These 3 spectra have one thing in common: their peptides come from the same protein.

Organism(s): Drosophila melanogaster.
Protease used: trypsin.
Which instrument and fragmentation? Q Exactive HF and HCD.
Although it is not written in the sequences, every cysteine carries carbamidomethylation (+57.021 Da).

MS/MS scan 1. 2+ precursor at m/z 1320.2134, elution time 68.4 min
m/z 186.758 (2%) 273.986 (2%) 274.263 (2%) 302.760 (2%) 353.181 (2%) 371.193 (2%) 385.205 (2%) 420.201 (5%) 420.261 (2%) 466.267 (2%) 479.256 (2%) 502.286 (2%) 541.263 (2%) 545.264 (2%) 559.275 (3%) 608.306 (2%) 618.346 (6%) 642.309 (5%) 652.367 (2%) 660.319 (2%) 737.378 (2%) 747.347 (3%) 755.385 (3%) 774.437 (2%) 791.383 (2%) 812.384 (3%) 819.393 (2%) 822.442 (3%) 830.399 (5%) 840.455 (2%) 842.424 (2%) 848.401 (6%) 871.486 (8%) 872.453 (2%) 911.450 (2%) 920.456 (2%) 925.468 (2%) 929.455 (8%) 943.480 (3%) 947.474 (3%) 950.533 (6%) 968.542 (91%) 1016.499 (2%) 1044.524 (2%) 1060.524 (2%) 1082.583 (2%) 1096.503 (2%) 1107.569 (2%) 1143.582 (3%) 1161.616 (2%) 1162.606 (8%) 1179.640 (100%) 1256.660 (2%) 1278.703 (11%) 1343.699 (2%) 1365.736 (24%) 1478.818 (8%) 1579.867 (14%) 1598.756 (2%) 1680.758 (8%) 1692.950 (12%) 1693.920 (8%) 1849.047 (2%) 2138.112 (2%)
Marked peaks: 618.346 y5, 774.437 y7, 871.486 y8, 968.542 y9, 1082.583 y10, 1179.640 y11, 1278.703 y12, 1365.736 y13, 1478.818 y14, 1579.867 y15, 1692.950 y16, 1849.047 y18, 2138.112 y21, 502.286 b5, 791.383 b8, 848.401 b9, 947.474 b10, 950.533 y9-H2O, 1162.606 y11-NH3, 371.193 b4-H2O, 830.399 b9-H2O, 929.455 b10-H2O, 1143.582 b12-H2O, 1256.660 b13-H2O, 1343.699 b14-H2O, 385.205 DGVL internal, 608.306 PPGVQE internal
Plausible peptides:
1. VTSTLSSDGVLTISVPNPPGVQETLK, probability 99%

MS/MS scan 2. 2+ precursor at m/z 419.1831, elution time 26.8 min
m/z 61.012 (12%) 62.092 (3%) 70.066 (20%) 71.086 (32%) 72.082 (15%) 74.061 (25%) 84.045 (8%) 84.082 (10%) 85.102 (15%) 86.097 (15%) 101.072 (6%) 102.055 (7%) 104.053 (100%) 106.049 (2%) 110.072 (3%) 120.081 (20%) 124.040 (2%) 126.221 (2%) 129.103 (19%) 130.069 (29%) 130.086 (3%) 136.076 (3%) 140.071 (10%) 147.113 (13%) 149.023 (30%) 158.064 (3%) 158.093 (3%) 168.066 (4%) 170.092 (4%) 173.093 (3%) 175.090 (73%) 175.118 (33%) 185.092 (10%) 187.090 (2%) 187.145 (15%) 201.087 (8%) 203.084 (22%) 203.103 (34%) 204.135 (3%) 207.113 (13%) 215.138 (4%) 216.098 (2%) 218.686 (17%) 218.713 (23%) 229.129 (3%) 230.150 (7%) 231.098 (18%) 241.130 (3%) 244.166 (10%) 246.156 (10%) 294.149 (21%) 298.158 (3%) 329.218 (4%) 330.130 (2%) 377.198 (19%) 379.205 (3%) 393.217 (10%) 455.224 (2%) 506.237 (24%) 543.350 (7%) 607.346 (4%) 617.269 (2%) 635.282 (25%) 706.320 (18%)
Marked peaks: 175.118 y1, 246.156 y2, 377.198 y3, 506.237 y4, 635.282 y5, 706.320 y6, 203.084 b2, 158.093 y1-NH3, 229.129 y2-NH3, 617.269 y5-H2O, 175.090 a2, 330.130 AEE internal, 84.045 immonium E-H2O, 102.055 immonium E, 104.053 immonium M
Plausible peptides:
1. MAEEMAR, probability 99%

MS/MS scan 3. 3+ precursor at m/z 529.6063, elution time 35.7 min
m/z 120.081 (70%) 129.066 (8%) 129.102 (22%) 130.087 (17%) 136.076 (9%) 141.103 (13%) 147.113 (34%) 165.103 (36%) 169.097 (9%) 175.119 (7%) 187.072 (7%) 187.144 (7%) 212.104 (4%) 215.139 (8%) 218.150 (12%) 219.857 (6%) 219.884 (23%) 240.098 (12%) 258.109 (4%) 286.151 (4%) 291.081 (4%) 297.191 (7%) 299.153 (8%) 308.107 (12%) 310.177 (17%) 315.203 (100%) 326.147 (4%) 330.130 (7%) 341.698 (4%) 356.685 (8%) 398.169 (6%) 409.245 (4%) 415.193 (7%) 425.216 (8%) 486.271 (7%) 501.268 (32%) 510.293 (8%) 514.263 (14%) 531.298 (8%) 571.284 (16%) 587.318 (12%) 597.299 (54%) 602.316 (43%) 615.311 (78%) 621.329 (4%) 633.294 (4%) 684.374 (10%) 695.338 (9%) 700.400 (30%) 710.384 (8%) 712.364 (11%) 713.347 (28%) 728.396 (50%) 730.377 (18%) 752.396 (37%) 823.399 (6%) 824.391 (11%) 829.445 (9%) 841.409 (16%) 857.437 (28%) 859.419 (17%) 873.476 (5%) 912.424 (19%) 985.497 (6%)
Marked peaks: 147.113 y1, 218.150 y2, 315.203 y3, 501.268 y5, 602.316 y6, 730.377 y7, 859.419 y8, 286.151 b2, 415.193 b3, 514.263 b4, 615.311 b5, 728.396 b6, 857.437 b7, 985.497 b8, 129.102 y1-H2O, 130.087 y1-NH3, 297.191 y3-H2O, 712.364 y7-H2O, 713.347 y7-NH3, 356.685 y7-H2O 2+, 841.409 y8-H2O, 398.169 b3-NH3, 597.299 b5-H2O, 299.153 b5-H2O 2+, 710.384 b6-H2O, 486.271 a4, 587.318 a5, 700.400 a6, 829.445 a7, 141.103 PA-CO internal, 169.097 PA internal, 187.072 GE internal, 187.144 TI-CO internal, 215.139 TI internal, 240.098 EQ-H2O internal, 258.109 EQ internal
Plausible peptides:
1. EREVTIEQTGEPAK, probability 99%
Another precursor seems to contribute: FCNQTVYK (2+), giving 308.107 b2, 310.177 y2, 409.245 y3, 510.293 y4, 752.396 y6, 912.424 y7

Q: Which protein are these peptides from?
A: Heat shock protein 22 (Hsp22, P02515).

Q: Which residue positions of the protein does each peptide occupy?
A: MAEEMAR (10-16), VTSTLSSDGVLTISVPNPPGVQETLK (122-147), EREVTIEQTGEPAK (148-161).

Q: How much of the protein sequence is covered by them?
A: The covered part amounts to 47 of 174 residues (27%).